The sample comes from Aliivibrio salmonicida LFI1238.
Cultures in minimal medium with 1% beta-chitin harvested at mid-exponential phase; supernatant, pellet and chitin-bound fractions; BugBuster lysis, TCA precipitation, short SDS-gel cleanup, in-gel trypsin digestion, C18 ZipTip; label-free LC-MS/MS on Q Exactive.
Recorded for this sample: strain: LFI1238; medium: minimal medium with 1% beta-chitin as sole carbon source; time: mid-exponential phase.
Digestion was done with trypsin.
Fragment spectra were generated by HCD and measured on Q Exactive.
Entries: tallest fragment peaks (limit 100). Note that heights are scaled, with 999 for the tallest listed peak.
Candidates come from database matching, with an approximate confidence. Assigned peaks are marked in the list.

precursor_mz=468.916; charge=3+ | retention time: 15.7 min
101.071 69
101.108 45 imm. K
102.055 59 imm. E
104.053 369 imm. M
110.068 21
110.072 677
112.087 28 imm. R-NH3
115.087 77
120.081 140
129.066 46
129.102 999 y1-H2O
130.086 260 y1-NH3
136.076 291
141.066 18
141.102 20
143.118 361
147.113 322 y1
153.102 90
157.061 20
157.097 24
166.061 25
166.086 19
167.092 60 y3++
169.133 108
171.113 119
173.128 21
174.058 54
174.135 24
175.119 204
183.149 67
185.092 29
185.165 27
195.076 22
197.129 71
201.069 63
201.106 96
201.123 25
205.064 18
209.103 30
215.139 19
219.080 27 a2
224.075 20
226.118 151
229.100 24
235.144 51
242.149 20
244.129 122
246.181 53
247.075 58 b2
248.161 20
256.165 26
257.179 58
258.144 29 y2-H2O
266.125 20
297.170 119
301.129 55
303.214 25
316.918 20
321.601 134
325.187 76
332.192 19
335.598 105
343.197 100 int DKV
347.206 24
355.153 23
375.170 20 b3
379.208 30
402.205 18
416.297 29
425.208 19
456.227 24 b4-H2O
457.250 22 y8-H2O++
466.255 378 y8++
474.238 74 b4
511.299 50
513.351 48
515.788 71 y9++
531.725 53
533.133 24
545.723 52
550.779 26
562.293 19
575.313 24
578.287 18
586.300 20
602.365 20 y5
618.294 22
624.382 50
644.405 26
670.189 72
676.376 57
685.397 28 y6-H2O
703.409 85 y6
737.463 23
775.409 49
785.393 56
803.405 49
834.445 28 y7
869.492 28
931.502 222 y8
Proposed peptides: {"MDKVPMTIRGEK": "near certain, 99%"}
PTMs: none | Elemental formula: C59H105N17O18S2 | Monoisotopic mass: 1403.7265 Da | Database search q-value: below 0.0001 | Source protein: Transcription elongation factor GreA (greA, B6END3)